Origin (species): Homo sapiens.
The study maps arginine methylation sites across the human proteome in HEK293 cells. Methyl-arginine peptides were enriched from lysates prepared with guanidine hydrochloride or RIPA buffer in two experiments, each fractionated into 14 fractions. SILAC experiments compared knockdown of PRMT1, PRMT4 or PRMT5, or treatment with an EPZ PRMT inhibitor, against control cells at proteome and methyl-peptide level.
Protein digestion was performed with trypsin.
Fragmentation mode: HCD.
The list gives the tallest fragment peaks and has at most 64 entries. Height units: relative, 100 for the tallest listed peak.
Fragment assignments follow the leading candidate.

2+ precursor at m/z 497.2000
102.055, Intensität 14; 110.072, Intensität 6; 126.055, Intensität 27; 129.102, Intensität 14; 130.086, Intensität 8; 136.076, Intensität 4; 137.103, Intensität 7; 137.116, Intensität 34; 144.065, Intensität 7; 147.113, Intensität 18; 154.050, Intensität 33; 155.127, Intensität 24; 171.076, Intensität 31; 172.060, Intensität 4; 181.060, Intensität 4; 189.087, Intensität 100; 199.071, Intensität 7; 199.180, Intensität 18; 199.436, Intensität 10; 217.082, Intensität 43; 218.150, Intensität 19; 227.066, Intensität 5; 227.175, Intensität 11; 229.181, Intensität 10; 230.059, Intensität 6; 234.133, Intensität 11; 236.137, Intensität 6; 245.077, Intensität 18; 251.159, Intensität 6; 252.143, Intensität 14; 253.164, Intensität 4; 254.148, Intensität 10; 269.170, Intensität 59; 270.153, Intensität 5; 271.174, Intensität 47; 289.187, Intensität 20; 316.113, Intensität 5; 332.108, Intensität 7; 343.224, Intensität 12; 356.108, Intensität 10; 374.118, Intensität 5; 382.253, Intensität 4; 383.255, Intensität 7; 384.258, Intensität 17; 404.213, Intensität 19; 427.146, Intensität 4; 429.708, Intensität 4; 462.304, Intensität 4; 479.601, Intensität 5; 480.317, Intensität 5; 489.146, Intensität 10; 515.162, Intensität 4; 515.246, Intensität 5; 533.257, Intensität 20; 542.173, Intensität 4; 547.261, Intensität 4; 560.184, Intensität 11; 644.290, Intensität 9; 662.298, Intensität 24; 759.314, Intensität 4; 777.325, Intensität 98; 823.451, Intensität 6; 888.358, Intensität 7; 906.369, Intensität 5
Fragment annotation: y1 (147.113) | y2 (218.150) | y3 (289.187) | y4 (404.213) | y5 (533.257) | y6 (662.298) | y7 (777.325) | y8 (906.369) | b2 (217.082) | b3 (332.108) | y1-H2O (129.102) | y1-NH3 (130.086) | y3-H2O (271.174) | y5-H2O (515.246) | y6-H2O (644.290) | y7-H2O (759.314) | y8-H2O (888.358) | b2-H2O (199.071) | a2 (189.087) | internal-ED-H2O (227.066) | internal-ED (245.077) | internal-EDA (316.113) | internal-EDE-H2O (356.108) | internal-EDE (374.118) | internal-DEED (489.146) | imm(E) (102.055)
Possible sequences:
- SEDEEDAAK, 90%
PTMs: none; Molecular formula: C38H60N10O21; Monoisotopic mass: 992.3934 Da; Precursor error: -8.0 ppm; Cleavages seen: 8 of 8; Source protein: RNA 3'-terminal phosphate cyclase (RTCA, O00442); Position in protein: 341-349; Protein's organism: Homo sapiens; Precursor neutral mass: 992.385 Da; Residues whose order the peaks leave open: none